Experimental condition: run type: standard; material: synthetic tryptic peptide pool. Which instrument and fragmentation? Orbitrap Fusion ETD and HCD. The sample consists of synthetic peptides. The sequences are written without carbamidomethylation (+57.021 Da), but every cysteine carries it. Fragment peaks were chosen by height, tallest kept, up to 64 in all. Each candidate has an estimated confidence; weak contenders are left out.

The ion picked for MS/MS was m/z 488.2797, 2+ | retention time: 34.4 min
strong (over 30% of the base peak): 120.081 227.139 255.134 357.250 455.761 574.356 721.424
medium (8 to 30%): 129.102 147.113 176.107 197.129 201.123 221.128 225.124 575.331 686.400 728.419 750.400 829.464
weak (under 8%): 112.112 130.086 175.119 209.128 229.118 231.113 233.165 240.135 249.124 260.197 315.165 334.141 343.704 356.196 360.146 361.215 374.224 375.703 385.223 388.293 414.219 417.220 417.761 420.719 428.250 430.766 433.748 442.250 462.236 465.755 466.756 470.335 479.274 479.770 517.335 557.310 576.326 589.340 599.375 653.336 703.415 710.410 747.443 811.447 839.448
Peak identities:
120.081	immonium F
129.102	y1-H2O
130.086	y1-NH3
147.113	y1
227.139	a2
255.134	b2
260.197	y2
315.165	int(GEK)
334.141	int(FGE)
361.215	y6++
388.293	y3
417.761	y7++
428.250	int(GEKI)
462.236	int(FGEK)
479.274	p-H2O++
479.770	p-NH3++
517.335	y4
574.356	y5
703.415	y6-H2O
721.424	y6
Shortlist: {"[Delta:H(2)C(2)]-DLFGEKIK": 0.65}
Neutral mass: 974.545 Da